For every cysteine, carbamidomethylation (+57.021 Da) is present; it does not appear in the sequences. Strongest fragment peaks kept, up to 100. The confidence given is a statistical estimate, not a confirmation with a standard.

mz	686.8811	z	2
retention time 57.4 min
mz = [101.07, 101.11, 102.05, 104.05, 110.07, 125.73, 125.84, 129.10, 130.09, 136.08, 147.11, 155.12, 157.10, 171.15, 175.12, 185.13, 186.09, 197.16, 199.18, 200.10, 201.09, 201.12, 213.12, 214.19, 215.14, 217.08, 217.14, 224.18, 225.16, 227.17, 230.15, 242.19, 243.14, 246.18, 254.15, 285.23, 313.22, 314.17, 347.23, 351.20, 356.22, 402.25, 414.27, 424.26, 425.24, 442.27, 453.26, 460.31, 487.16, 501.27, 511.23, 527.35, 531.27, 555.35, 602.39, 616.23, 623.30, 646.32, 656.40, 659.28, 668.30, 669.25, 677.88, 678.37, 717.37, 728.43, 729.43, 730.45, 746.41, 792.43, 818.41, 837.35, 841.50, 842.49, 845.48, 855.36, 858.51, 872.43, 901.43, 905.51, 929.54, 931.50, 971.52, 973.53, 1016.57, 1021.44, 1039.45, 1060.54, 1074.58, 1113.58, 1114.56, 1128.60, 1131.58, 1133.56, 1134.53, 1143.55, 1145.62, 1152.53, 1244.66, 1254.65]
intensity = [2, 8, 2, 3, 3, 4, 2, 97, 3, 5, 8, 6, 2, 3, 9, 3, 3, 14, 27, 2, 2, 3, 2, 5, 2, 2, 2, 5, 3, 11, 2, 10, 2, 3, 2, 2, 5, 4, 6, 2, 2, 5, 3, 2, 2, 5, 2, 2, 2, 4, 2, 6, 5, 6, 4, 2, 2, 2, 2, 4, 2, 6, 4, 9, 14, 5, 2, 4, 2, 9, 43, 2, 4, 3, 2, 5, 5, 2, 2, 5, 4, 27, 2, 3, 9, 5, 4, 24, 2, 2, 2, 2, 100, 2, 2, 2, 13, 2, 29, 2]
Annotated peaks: 101.07 is Imm-Q, 101.11 is a(1), 102.05 is Imm-E, 175.12 is y(1), 185.13 is IA internal, 201.09 is AE internal, 214.19 is a(2), 215.14 is IT internal, 224.18 is b(2)-H2O, 225.16 is b(2)-NH3, 242.19 is b(2), 243.14 is EI internal, 285.23 is a(3), 313.22 is b(3), 314.17 is IAE internal, 402.25 is y(3), 414.27 is a(4), 424.26 is b(4)-H2O, 425.24 is b(4)-NH3, 442.27 is b(4), 527.35 is a(5), 555.35 is b(5), 656.40 is b(6), 677.88 is precursor-H2O++, 678.37 is precursor-NH3++, 717.37 is y(5), 818.41 is y(6), 931.50 is y(7), 971.52 is b(8), 1060.54 is y(8), 1113.58 is y(9)-H2O, 1114.56 is y(9)-NH3, 1131.58 is y(9), 1244.66 is y(10)
Call: KIAEITWEQVR, probability 0.99
Formula: C62H101N17O18
Calculated monoisotopic mass: 1371.7510 Da
Precursor mass error: -2.5 ppm
Intensity explained: 50%
Backbone bonds with an ion: 8 of 10
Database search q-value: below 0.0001
Protein: Large ribosomal subunit protein uL11 (rplK, A0A3E4L209)
Position in protein: 96-106
Another precursor seems to contribute: LIESAQQAAITVK (2+), giving 147.11 is y(1), 227.17 is b(2), 246.18 is y(2), 347.23 is y(3), 460.31 is y(4), 602.39 is y(6), 730.45 is y(7), 929.54 is y(9), 1016.57 is y(10), 1145.62 is y(11)

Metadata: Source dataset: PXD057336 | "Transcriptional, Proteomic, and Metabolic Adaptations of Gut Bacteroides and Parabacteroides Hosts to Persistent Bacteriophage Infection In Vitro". The study asks how gut Bacteroides and Parabacteroides hosts adapt to persistent phage infection (crAss-like and other phages), allowing phage and host to coexist. Four phage-host pairs were serially co-cultured with phage, or without phage as controls, for 5 days in FAB medium, with 4 biological replicates each. Cell pellets and culture supernatants were collected at mid-log phase on day 5 for proteomics. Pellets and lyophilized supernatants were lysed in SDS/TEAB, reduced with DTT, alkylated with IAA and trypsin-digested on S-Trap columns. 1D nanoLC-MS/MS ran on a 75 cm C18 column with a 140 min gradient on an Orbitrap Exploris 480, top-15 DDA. The digesting enzyme was trypsin. Tandem mass spectra were obtained on Orbitrap Exploris 480 by means of HCD fragmentation.